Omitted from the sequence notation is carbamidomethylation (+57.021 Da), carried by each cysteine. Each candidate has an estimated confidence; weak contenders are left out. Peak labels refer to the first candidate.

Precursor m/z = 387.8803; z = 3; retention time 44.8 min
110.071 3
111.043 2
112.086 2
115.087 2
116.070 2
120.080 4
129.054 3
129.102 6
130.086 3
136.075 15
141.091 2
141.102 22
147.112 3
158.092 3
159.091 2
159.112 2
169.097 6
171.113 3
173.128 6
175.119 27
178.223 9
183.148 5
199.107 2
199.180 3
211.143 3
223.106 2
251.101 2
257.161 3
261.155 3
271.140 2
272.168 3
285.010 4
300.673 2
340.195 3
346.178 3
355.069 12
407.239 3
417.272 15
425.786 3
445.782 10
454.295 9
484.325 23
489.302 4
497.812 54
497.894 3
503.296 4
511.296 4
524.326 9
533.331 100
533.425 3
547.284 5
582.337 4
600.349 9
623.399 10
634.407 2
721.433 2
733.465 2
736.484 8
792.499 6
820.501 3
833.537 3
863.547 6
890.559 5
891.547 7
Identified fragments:
  147.112 y1
  261.155 y3
  503.296 y4
  600.349 y5
  300.673 y5++
  251.101 b2
  129.102 y1-H2O
  130.086 y1-NH3
  346.178 b3-H2O
  223.106 a2
  136.075 Y immonium
Ranked matches:
  YSLPTPK(+114.04)GGK (90%)
Modified residues: a diglycine remnant of ubiquitin on K7; Elemental formula: C52H84N14O16; Calculated monoisotopic mass: 1160.6190 Da; Error: +0.1 ppm; Cleavages seen: 5 of 9; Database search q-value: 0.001; Protein match: RNA-binding protein NOB1 (NOB1, Q9ULX3); Residues: 324-333; Protein's organism: Homo sapiens; Neutral mass: 1160.619 Da

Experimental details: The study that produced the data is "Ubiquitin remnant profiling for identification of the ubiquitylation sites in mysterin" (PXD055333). This one is from Homo sapiens. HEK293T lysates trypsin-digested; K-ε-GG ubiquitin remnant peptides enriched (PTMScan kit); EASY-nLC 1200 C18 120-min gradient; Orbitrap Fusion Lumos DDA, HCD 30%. Conditions of this sample: strain: HEK293T; material: cells; genotype: mysterin RZ finger mutant (H4509A) overexpression; extract: K-ε-GG ubiquitin remnant peptide enrichment. Digestion was done with trypsin. MS instrument: Orbitrap Fusion Lumos | fragmentation: HCD.